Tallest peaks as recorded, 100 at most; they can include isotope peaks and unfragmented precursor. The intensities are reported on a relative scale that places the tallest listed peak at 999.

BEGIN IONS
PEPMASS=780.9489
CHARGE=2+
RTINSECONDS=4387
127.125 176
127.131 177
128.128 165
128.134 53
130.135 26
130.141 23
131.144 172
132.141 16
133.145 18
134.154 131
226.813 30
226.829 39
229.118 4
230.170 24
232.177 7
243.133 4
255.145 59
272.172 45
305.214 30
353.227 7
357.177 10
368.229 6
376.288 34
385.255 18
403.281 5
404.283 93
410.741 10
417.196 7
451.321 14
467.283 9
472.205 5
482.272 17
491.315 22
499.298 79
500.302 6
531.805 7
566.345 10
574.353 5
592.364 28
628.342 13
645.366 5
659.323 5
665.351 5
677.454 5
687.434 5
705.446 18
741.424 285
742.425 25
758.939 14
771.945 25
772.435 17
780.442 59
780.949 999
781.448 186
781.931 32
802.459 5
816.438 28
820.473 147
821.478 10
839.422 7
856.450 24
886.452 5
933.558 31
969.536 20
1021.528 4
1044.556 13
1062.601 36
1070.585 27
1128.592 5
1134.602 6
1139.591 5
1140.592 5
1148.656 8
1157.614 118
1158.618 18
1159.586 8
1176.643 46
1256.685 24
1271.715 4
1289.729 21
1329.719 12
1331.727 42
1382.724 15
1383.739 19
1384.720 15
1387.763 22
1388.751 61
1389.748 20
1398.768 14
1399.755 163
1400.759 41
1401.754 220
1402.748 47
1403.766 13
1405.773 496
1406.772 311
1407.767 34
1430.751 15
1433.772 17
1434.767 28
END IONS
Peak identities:
127.125  tag reporter
127.131  tag reporter
128.128  tag reporter
128.134  tag reporter
130.135  tag reporter
130.141  tag reporter
131.144  tag reporter
132.141  tag reporter
133.145  tag reporter
134.154  tag reporter
229.118  internal LD
243.133  internal LE
255.145  y2-NH3
272.172  y2
305.214  whole tag
357.177  internal LEN
368.229  y3-NH3
376.288  a1
385.255  y3
404.283  b1
417.196  internal STLD
472.205  internal DLEN
482.272  y4-NH3
491.315  b2
499.298  y4
500.302  y4 isotope
574.353  b3-H2O
592.364  b3
628.342  y5
677.454  a4
687.434  b4-H2O
705.446  b4
741.424  y6
742.425  y6 isotope
771.945  p-H2O++
772.435  p-NH3++
780.949  p++
781.448  p++ isotope
802.459  b5-H2O
820.473  b5
821.478  b5 isotope
839.422  y7-NH3
856.450  y7
933.558  b6
969.536  y8
1062.601  b7
1070.585  y9
1140.592  y10-NH3
1148.656  a8
1157.614  y10
1158.618  y10 isotope
1176.643  b8
1271.715  b9-H2O
1289.729  b9
Ranking:
* [+304.2071]-VSTLDLENLPR (confident)
Formula: C62[13C]7H118N16[15N]2O22
Theoretical neutral mass: 1559.8844 Da
Error: -0.7 ppm
Share of listed intensity explained: 64%
Backbone bonds with an ion: 9 of 10
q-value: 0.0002
Measured neutral mass: 1559.883 Da
Order taken from the database: P10-R11

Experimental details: Protein cleavage by trypsin. Tandem mass spectra were obtained on Orbitrap Fusion Lumos.